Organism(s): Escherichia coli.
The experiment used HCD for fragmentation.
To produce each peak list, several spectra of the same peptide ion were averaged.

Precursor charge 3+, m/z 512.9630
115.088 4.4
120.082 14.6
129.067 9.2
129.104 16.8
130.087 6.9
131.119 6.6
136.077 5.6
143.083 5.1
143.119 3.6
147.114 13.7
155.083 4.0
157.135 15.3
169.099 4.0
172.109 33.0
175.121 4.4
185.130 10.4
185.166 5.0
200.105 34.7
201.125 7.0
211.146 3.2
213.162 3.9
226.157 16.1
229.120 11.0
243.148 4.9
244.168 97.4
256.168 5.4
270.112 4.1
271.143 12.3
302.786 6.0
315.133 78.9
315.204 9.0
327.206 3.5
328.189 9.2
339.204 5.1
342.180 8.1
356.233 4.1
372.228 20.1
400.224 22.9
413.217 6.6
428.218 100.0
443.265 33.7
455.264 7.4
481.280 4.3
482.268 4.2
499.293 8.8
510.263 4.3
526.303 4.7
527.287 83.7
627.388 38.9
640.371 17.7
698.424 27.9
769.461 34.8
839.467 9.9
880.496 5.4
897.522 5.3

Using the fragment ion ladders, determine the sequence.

For the precursor at m/z 512.9630 in charge state 3+, the neutral mass is 1535.867 Da.

Start at 19.018 (water plus a proton) and follow the y series from the C-terminus:
y1 147.114: +128.096 = K
y2 244.168: +97.054 = P
y3 315.204: +71.036 = A
y4 372.228: +57.024 = G
y5 443.265: +71.037 = A
y7 627.388: +184.123 = maybe A + L/I; order not shown
y8 698.424: +71.036 = A
y9 769.461: +71.037 = A
y10 897.522: +128.061 = Q
How far from the last y ion to MH+? 639.35 = a gap, not read here

b ladder (N-terminus first), start = proton (1.007):
b ion 129.067: +128.060 = maybe Q, or A + G; order not shown
b ion 200.105: +71.038 = A
b ion 315.133: +115.028 = D
b ion 428.218: +113.085 = L/I
b ion 527.287: +99.069 = V
b ion 640.371: +113.084 = L/I
b ion 839.467: +199.096 = maybe A + Q; order not shown

Partial sequence: [gap 128.060]ADLVLQAA[gap 184.123]AGAPK. Read L as L or I.

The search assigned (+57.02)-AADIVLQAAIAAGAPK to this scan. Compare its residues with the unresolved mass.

(+57.02)-A weighs 128.059, for the gap of 128.060.
IA weighs 184.121, for the gap of 184.123.
The peptide's calculated mass is 1535.867 Da.

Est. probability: 98%
Peak assignments:
b4: 428.218
y2: 244.168
b5: 527.287
b3: 315.133
y7: 627.388
y9: 769.461
b2: 200.105
y5: 443.265
a2: 172.109
y8: 698.424
a4: 400.224
y4: 372.228
b6: 640.371
y1-18: 129.104
y2-18: 226.157
AI-28 internal: 157.135
y1: 147.114
QAA internal: 271.143
DI internal: 229.120
AI internal: 185.130
b8: 839.467
b1: 129.067
DIV internal: 328.189
y3: 315.204
a5: 499.293
DI-28 internal: 201.125
y1-17: 130.087
AAI internal: 256.168
y10-17: 880.496
y10: 897.522
AA internal: 143.083
IV-28 internal: 185.166
AA-28 internal: 115.088
AP internal: 169.099
IV internal: 213.162
AAIA internal: 327.206